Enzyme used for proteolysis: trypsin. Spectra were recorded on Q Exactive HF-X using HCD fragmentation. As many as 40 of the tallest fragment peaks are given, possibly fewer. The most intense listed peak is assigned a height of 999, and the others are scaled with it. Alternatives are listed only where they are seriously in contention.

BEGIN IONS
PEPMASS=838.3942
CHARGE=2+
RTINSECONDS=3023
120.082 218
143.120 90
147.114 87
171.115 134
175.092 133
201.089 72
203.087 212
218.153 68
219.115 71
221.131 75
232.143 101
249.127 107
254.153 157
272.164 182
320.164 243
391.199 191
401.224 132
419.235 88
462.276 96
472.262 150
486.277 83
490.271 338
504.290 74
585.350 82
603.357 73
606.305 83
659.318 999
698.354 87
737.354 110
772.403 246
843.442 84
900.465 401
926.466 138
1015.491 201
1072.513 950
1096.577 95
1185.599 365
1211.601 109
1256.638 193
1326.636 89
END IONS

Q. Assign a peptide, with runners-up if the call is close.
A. MAFDN[Deamidated]GILDHDDLAK
Confidence: high, 99%
Could also be: none found

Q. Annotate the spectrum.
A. 147.114: y1, 218.153: y2, 698.354: y6, 926.466: y8, 1096.577: y10, 1211.601: y11, 606.305: y11++, 1326.636: y12, 737.354: y13++, 203.087: b2, 175.092: a2, 120.082: immonium F